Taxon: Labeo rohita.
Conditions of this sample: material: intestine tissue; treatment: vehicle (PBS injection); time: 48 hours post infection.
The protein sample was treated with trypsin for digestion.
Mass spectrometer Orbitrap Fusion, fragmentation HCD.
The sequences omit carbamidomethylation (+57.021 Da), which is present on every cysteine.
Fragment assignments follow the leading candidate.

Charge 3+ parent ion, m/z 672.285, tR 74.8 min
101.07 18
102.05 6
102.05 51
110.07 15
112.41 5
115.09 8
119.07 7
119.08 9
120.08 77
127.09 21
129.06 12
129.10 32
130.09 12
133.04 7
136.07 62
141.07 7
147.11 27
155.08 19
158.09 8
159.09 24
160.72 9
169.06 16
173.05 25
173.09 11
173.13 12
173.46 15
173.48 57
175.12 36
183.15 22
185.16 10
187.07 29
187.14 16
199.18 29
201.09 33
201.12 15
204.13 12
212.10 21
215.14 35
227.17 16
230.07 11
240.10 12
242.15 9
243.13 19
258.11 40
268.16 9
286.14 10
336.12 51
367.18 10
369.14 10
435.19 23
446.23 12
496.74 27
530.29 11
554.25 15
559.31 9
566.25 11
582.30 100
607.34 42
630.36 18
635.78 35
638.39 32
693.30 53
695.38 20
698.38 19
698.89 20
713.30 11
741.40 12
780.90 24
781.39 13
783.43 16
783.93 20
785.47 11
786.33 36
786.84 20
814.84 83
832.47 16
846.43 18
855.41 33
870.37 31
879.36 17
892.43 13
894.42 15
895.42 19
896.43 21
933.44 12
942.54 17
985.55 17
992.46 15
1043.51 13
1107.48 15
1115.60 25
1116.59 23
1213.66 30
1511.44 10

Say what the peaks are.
[(101.07, "internal-GA-CO"), (102.05, "a1+"), (110.07, "immonium H"), (120.08, "immonium F"), (129.06, "internal-GA"), (133.04, "immonium C(cam)"), (136.07, "immonium Y"), (158.09, "y1-NH3+"), (159.09, "immonium W"), (169.06, "b2-H2O+"), (173.09, "internal-AE-CO"), (175.12, "y1+"), (187.07, "b2+"), (201.09, "internal-AE"), (240.10, "b3-H2O+"), (243.13, "y3++"), (258.11, "b3+"), (369.14, "b4-H2O+"), (496.74, "y7++"), (554.25, "y8++"), (582.30, "y4+"), (635.78, "y9++"), (693.30, "y10++"), (695.38, "y5+"), (786.33, "y11++"), (814.84, "y12++"), (855.41, "y6+"), (870.37, "y13-H2O++"), (879.36, "y13++"), (992.46, "y7+"), (1107.48, "y8+")]

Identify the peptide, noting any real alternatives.
EGAEGWDYDHCLPYFR 99%

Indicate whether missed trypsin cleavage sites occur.
Missed sites: 0.